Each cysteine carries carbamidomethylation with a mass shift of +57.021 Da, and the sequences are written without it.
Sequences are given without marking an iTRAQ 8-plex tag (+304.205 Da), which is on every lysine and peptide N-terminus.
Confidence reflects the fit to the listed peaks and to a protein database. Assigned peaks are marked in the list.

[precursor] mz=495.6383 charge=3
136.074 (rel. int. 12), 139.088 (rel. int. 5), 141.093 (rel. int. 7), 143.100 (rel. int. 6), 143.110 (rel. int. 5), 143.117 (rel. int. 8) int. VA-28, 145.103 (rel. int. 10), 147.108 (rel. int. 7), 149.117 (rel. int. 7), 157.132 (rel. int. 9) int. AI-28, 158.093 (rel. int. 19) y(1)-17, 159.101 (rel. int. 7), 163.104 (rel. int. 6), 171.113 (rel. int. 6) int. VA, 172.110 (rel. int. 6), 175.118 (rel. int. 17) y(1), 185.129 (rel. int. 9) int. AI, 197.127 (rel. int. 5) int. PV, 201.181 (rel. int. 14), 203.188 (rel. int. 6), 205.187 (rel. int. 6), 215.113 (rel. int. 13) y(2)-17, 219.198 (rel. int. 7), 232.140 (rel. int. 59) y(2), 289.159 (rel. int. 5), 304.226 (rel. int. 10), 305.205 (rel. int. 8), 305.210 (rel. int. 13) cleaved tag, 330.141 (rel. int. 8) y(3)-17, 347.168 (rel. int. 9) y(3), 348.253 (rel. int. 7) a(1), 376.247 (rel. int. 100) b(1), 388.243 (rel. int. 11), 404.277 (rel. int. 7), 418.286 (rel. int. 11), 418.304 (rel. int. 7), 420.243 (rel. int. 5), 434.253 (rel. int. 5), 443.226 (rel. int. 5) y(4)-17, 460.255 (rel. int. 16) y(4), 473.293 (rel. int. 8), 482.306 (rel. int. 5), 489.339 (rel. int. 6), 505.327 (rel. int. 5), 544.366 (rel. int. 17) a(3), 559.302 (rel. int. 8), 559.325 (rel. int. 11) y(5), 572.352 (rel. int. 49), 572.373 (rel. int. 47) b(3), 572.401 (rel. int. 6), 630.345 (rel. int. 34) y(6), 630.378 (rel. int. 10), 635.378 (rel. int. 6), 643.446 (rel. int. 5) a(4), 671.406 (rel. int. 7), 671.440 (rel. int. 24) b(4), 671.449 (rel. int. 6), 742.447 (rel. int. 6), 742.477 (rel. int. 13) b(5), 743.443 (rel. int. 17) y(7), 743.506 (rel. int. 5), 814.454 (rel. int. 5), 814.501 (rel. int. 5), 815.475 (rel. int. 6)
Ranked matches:
  APVVAIAVLDGR (99%)
Theoretical neutral mass: 1483.9029 Da
Explained intensity: 60%
Cleavages seen: 10 of 11
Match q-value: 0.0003
Protein: Lethal giant larvae homologue 2 domain-containing protein (LLGL1, A0ABI8AGG3)
Position in protein: 882-893
Organism: Felis catus

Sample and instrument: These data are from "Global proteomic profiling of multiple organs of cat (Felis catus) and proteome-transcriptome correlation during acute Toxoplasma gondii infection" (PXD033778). Source organism: Felis catus. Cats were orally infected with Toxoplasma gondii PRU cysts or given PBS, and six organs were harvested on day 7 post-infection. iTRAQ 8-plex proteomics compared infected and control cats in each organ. Sample details: time: 7 days post-infection. Digestion was done with trypsin. Acquisition was done on TripleTOF 5600.